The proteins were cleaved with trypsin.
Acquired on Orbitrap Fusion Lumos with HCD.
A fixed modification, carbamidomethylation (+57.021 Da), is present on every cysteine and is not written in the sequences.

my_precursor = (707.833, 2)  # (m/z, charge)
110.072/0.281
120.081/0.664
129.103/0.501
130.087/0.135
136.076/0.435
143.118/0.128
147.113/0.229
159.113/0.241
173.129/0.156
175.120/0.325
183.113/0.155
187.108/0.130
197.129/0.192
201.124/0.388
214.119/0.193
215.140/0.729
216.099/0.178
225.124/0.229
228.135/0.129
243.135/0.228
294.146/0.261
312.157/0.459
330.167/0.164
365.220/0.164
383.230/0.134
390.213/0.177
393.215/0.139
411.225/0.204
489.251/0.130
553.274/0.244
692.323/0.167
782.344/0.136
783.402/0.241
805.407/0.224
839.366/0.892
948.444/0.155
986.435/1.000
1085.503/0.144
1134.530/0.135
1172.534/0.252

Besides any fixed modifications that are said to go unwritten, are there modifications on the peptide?
Modifications to report: none.

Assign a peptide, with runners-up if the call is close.
1) ELSVFGNDYNTR [99%]

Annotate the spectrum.
120.081 = imm. F | 136.076 = imm. Y | 159.113 = int(SV-CO) | 173.129 = int(LS-CO) | 175.120 = y1 | 183.113 = int(LS-H2O) | 187.108 = int(SV) | 201.124 = int(LS) | 215.140 = a2 | 216.099 = int(NT) | 225.124 = b2-H2O | 243.135 = b2 | 312.157 = b3-H2O | 330.167 = b3 | 390.213 = y3 | 411.225 = b4-H2O | 553.274 = y4 | 782.344 = y6 | 839.366 = y7 | 986.435 = y8 | 1085.503 = y9 | 1172.534 = y10